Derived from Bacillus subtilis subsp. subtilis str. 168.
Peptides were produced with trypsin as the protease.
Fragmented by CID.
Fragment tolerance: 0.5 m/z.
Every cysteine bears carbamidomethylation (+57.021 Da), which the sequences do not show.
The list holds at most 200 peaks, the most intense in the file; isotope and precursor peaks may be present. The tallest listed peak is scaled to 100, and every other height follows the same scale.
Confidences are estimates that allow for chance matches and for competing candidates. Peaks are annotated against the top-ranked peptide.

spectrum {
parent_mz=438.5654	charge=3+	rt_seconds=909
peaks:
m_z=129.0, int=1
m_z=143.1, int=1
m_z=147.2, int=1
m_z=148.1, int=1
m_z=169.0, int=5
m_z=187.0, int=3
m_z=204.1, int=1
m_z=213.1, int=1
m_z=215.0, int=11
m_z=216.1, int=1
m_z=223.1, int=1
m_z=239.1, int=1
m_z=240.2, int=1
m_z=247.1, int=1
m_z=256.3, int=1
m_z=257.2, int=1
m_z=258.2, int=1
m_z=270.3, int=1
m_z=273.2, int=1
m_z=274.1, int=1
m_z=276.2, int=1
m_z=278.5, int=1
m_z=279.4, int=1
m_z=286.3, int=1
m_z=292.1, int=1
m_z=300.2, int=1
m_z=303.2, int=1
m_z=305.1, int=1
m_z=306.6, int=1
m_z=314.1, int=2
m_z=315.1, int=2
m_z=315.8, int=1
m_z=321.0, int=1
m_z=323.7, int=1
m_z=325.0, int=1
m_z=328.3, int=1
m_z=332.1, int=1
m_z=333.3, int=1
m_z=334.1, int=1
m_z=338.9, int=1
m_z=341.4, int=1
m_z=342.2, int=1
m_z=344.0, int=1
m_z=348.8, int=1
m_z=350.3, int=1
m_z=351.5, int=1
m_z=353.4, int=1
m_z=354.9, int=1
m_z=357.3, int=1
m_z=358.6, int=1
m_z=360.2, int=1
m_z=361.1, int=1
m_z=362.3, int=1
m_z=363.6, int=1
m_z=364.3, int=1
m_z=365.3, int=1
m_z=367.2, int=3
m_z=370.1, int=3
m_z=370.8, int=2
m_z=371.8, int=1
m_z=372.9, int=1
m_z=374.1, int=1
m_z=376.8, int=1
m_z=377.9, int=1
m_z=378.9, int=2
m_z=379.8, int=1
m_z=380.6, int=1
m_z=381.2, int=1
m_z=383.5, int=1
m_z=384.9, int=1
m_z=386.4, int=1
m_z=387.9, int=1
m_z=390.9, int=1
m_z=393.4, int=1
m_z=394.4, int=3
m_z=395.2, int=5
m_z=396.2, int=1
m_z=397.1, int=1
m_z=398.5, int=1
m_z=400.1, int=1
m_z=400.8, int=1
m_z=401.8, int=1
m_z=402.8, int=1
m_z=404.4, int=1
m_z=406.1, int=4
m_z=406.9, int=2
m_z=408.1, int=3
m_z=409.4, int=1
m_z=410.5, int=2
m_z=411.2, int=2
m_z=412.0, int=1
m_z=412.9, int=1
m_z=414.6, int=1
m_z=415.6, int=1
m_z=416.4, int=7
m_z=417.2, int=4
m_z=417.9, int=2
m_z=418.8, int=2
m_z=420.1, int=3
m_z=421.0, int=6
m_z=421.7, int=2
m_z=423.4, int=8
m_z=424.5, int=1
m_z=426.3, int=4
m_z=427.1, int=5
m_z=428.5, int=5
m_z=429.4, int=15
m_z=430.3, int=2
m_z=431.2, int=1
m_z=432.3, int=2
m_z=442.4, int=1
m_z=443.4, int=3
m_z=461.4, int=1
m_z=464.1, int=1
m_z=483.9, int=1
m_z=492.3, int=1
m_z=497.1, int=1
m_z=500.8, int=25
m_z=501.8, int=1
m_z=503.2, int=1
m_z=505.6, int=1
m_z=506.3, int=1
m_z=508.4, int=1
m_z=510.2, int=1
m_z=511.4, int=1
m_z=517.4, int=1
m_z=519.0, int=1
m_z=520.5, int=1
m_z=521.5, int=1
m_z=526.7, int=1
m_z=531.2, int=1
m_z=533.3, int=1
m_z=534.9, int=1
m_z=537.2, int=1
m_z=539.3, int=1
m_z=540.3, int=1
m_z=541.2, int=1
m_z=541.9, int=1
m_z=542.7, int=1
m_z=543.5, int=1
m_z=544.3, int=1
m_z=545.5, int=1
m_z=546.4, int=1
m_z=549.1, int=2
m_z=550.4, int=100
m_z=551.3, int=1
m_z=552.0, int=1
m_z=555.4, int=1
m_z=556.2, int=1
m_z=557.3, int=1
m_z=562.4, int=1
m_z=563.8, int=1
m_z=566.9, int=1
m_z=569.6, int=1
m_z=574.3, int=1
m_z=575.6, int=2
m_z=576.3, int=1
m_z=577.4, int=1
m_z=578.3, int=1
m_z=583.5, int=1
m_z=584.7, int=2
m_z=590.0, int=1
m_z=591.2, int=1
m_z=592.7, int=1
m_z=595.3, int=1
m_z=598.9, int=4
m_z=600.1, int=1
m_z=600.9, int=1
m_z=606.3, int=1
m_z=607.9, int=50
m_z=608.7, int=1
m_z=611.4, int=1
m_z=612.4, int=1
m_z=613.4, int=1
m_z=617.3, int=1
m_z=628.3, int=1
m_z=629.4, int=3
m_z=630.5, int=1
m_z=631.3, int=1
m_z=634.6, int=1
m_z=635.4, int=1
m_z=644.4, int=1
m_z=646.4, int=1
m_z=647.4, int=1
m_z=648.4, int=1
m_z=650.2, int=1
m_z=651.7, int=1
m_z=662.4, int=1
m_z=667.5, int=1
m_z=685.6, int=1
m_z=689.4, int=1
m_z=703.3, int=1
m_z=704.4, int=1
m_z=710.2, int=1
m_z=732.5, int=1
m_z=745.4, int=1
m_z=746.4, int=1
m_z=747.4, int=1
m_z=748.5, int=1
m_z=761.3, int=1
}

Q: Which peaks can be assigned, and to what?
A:
- y6, 629.4
- y9++ +DQQ, 500.8
- y10++ +V, 550.4
- y11++ +D, 607.9
- b2 +VD, 215.0
- b4 +VD, 429.4
- a2, 187.0
- b4 isotope, 430.3
- y6 isotope, 630.5

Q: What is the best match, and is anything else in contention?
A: VDVDQQPARGTK [99%]

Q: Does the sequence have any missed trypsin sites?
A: 1 found, after R9.

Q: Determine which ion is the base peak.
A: m/z 550.4 = y10++; the last 10 residues (VDQQPARGTK), charge 2+.